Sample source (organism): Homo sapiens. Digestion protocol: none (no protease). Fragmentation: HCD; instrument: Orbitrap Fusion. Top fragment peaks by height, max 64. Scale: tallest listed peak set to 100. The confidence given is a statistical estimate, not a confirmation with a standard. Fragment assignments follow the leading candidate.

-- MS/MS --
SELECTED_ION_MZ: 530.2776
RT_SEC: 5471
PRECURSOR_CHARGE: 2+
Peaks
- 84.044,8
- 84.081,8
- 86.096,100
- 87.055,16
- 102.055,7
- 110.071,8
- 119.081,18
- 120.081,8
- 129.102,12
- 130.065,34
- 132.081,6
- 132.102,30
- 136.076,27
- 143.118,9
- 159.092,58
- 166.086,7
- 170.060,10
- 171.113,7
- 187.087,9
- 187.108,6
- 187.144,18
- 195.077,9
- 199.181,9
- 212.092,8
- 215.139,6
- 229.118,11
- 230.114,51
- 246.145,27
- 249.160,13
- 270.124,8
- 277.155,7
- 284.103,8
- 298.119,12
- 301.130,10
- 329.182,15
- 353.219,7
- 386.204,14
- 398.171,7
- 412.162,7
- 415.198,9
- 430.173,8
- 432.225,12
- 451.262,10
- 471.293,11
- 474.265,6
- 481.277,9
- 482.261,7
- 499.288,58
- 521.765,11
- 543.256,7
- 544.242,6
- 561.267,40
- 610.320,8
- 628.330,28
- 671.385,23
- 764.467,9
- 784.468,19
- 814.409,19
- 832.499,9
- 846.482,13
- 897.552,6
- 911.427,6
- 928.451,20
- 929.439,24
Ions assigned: 132.102 is y1 +L | 246.145 is y2 +N | 432.225 is y3 +W | 561.267 is y4 +E | 230.114 is b2 +TQ | 329.182 is b3 +V | 386.204 is b4 +G | 499.288 is b5 +I | 628.330 is b6 +E | 814.409 is b7 +W | 928.451 is b8 +N | 229.118 is y2-NH3 | 415.198 is y3-NH3 | 543.256 is y4-H2O | 544.242 is y4-NH3 | 481.277 is b5-H2O | 482.261 is b5-NH3 | 610.320 is b6-H2O | 911.427 is b8-NH3 | 471.293 is a5 | 521.765 is precursor-NH3^2 | 143.118 is int(GI-CO) | 171.113 is int(GI) | 301.130 is int(WN) | 412.162 is int(EWN-H2O) | 430.173 is int(EWN) | 84.044 is immonium E-H2O | 86.096 is immonium L/I | 87.055 is immonium N | 102.055 is immonium E | 159.092 is immonium W
Peptide: TQVGIEWNL (prob. 99%)
Modifications: none; Calculated monoisotopic mass: 1058.5397 Da; Bond coverage: 7 of 8; Protein match: Cytochrome c oxidase subunit 7B, mitochondrial (COX7B, P24311); Protein positions: 58-66; Organism: Homo sapiens